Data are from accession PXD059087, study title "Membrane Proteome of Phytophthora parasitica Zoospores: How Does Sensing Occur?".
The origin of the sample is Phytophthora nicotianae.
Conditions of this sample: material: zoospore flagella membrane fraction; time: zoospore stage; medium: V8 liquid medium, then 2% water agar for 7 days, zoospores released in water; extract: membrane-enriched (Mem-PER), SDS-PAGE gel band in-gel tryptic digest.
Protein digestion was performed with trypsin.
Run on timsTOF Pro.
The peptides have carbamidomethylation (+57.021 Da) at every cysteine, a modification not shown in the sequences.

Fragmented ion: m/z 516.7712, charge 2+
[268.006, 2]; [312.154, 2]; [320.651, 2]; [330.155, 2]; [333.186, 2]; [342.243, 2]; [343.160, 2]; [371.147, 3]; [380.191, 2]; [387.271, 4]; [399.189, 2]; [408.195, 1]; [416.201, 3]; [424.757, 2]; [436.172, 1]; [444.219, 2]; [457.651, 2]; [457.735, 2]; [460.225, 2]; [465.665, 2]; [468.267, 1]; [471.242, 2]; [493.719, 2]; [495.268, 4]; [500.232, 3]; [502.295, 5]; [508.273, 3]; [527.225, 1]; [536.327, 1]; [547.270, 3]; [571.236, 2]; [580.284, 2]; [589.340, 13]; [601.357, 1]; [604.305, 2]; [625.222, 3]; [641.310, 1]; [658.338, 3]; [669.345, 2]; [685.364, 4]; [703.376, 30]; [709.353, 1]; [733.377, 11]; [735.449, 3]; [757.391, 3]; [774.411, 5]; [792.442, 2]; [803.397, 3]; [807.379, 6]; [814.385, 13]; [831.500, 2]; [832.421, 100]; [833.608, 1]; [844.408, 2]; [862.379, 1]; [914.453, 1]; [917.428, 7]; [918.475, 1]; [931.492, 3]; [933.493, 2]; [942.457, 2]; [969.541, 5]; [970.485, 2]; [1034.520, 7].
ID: TVENSDVIR
How sure: 0.99
Mods: none | Chemical formula: C42H73N13O17 | Calculated mass: 1031.5247 Da | Share of listed intensity explained: 53% | Bond coverage: 6 of 8 | Residues whose order the peaks leave open: V7-R9
Identified fragments: 832.421 y7 | 703.376 y6 | 589.340 y5 | 502.295 y4 | 685.364 y6-H2O | 387.271 y3 | 931.492 y8 | 312.154 b3-H2O | 457.735 y8-NH3(2+) | 343.160 int VEN | 914.453 y8-NH3 | 408.195 y7-NH3(2+)